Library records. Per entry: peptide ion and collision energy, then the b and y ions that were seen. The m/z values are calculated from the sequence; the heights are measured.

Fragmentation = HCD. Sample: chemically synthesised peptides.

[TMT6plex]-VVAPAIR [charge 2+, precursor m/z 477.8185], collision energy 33
- 175.119 / 100 "y1"
- 329.239 / 42 "b1"
- 428.307 / 26 "b2"
- 456.293 / 18 "y4"
- 499.344 / 55 "b3"
- 527.330 / 18 "y5"
- 596.397 / 6 "b4"
- 626.398 / 55 "y6"
- 667.434 / 86 "b5"
- 780.518 / 27 "b6"

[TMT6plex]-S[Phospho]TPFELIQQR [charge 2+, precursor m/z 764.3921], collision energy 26
- 175.119 / 50 "y1"
- 303.178 / 12 "y2"
- 397.169 / 82 "b1"
- 431.236 / 29 "y3"
- 498.216 / 22 "b2"
- 544.320 / 16 "y4"
- 657.404 / 48 "y5"
- 871.380 / 30 "b5"
- 933.515 / 9 "y7"
- 984.464 / 18 "b6"
- 1030.568 / 100 "y8"
- 1097.548 / 18 "b7"
- 1131.616 / 59 "y9"
- 1225.607 / 9 "b8"

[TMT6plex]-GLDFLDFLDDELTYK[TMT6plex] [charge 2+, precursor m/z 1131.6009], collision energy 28
- 287.192 / 9 "b1"
- 376.276 / 43 "y1"
- 400.276 / 14 "b2"
- 515.303 / 100 "b3"
- 539.339 / 30 "y2"
- 640.387 / 32 "y3"
- 662.371 / 25 "b4"
- 753.471 / 20 "y4"
- 775.455 / 29 "b5"
- 882.513 / 41 "y5"
- 890.482 / 95 "b6"
- 997.540 / 43 "y6"
- 1037.551 / 24 "b7"
- 1112.567 / 24 "y7"
- 1150.635 / 18 "b8"
- 1225.651 / 17 "y8"
- 1265.661 / 37 "b9"
- 1372.720 / 59 "y9"
- 1380.688 / 34 "b10"
- 1487.747 / 23 "y10"
- 1509.731 / 14 "b11"
- 1600.831 / 10 "y11"
- 1622.815 / 10 "b12"
- 1723.863 / 7 "b13"
- 1747.899 / 29 "y12"
- 1862.926 / 7 "y13"
- 1886.926 / 4 "b14"

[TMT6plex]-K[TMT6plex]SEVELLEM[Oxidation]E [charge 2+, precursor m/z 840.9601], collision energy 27
- 148.060 / 2 "y1"
- 295.096 / 27 "y2"
- 424.138 / 9 "y3"
- 516.310 / 22 "b5²⁺"
- 537.222 / 5 "y4"
- 572.853 / 45 "b6²⁺"
- 587.428 / 4 "b1"
- 629.395 / 56 "b7²⁺"
- 650.307 / 3 "y5"
- 674.460 / 1 "b2"
- 693.916 / 100 "b8²⁺"
- 767.434 / 35 "b9²⁺"
- 803.503 / 4 "b3"
- 902.571 / 5 "b4"
- 1031.614 / 11 "b5"
- 1144.698 / 13 "b6"
- 1257.782 / 13 "b7"
- 1386.824 / 8 "b8"

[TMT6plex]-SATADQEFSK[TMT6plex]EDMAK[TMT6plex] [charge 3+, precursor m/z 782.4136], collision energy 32
- 317.202 / 14 "b1"
- 376.276 / 71 "y1"
- 388.239 / 14 "b2"
- 447.313 / 14 "y2"
- 489.287 / 14 "b3"
- 560.324 / 14 "b4"
- 578.353 / 64 "y3"
- 633.860 / 14 "y7²⁺"
- 675.351 / 86 "b5"
- 693.380 / 21 "y4"
- 707.394 / 36 "y8²⁺"
- 762.409 / 21 "b10²⁺"
- 803.410 / 14 "b6"
- 822.423 / 29 "y5"
- 826.930 / 29 "b11²⁺"
- 835.945 / 86 "y10²⁺"
- 884.444 / 100 "b12²⁺"
- 893.458 / 21 "y11²⁺"
- 928.977 / 21 "y12²⁺"
- 932.452 / 21 "b7"
- 949.964 / 21 "b13²⁺"
- 979.501 / 14 "y13²⁺"
- 1015.019 / 21 "y14²⁺"
- 1266.713 / 7 "y7"